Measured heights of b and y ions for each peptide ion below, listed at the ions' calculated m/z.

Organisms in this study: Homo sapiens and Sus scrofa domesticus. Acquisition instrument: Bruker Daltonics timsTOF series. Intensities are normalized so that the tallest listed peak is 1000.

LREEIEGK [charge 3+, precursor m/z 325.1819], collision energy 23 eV
270.19(373) [b2]
333.18(278) [y3]
399.24(512) [b3]
430.73(526) [y7++]
446.26(244) [y4]
528.28(1000) [b4]
641.36(311) [b5]

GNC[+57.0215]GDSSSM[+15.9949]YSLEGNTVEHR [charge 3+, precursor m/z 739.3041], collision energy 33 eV
312.18(894) [y2]
332.10(500) [b3]
406.70(776) [y7++]
441.22(925) [y3]
571.28(564) [y10++]
591.18(989) [b6]
641.34(606) [y5]
755.38(585) [y6]
769.85(798) [y13++]
812.40(734) [y7]
813.36(724) [y14++]
856.88(1000) [y15++]
912.28(223) [b9]
914.39(851) [y16++]
941.44(713) [y8]
942.91(851) [y17++]
1022.92(734) [y18++]
1054.53(372) [y9]
1141.56(670) [y10]
1304.62(106) [y11]

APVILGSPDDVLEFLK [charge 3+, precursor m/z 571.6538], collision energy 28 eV
260.20(183) [y2]
325.20(451) [y5++]
381.25(1000) [b4]
494.33(437) [b5]
536.31(380) [y4]
538.29(493) [y9++]
551.36(352) [b6]
638.39(521) [b7]
649.39(387) [y5]
748.46(486) [y6]
850.47(310) [b9]
863.49(268) [y7]
965.49(282) [b10]
978.51(218) [y8]
1064.56(303) [b11]
1075.57(416) [y9]

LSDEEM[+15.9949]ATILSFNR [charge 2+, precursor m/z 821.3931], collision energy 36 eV
289.16(456) [y2]
316.15(333) [b3]
436.23(395) [y3]
445.19(673) [b4]
523.26(571) [y4]
574.24(503) [b5]
636.35(1000) [y5]
721.27(497) [b6]
749.43(558) [y6]
792.31(510) [b7]
850.48(476) [y7]
893.36(395) [b8]
921.52(299) [y8]
1006.44(156) [b9]
1068.55(279) [y9]
1119.52(136) [b10]
1197.59(456) [y10]
1206.56(456) [b11]

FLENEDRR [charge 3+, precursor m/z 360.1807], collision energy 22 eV
331.22(248) [y2]
345.17(301) [y5++]
409.69(1000) [y6++]
466.23(959) [y7++]
575.29(298) [y4]
689.33(78) [y5]
818.38(245) [y6]

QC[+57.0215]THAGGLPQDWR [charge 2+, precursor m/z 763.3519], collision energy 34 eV
361.20(584) [y2]
476.23(1000) [y3]
527.20(574) [b4]
598.24(426) [b5]
701.34(693) [y5]
712.28(743) [b7]
814.42(505) [y6]
825.37(713) [b8]
871.44(436) [y7]
928.46(495) [y8]
999.50(614) [y9]
1165.51(416) [b11]

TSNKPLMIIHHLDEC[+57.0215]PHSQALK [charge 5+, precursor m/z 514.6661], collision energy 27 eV
303.13(204) [b3]
331.23(624) [y3]
390.72(742) [y7++]
459.29(280) [y4]
535.26(602) [y9++]
546.32(1000) [y5]
592.77(473) [y10++]
641.36(602) [b6]
649.31(903) [y11++]
683.38(656) [y6]
717.84(667) [y12++]
772.40(591) [b7]
780.44(258) [y7]
786.37(688) [y13++]
842.91(742) [y14++]
885.49(215) [b8]
998.57(839) [b9]

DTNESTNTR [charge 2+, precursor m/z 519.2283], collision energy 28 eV
217.08(391) [b2]
276.17(354) [y2]
331.12(219) [b3]
390.21(172) [y3]
460.17(106) [b4]
491.26(589) [y4]
578.29(1000) [y5]
707.33(530) [y6]
821.37(205) [y7]
922.42(169) [y8]